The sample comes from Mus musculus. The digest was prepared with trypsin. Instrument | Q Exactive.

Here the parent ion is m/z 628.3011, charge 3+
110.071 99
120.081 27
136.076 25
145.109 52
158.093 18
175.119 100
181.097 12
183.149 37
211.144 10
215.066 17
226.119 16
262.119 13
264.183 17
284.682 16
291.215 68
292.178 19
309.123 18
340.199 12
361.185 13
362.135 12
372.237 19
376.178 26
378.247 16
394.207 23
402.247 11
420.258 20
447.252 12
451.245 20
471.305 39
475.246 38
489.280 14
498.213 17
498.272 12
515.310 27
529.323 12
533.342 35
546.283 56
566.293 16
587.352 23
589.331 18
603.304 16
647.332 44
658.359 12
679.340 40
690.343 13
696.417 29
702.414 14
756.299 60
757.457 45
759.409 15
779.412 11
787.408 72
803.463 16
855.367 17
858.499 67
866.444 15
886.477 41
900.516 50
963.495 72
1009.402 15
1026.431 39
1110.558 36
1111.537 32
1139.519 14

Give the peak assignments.
175.119 is y1 +R, 498.213 is y3 +C[Carbamidomethyl]Y, 756.299 is y5 +EE, 855.367 is y6 +V, 1026.431 is y8 +GN, 1139.519 is y9 +L, 376.178 is b2 +[iTRAQ4plex]-AC[Carbamidomethyl], 475.246 is b3 +V, 546.283 is b4 +A, 647.332 is b5 +T, 158.093 is y1-17, 1009.402 is y8-17, 447.252 is a3, 136.076 is imm Y, 145.109 is intact tag

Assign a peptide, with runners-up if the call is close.
[iTRAQ4plex]-AC[Carbamidomethyl]VATPLGNVEEC[Carbamidomethyl]YR (prob. 99%)

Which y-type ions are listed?
y1, y3, y5, y6, y8 and y9.

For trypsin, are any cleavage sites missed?
Zero missed sites.

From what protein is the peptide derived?
Cilia- and flagella-associated protein 119 (Cfap119, Q6NZQ0), residues 158 to 172.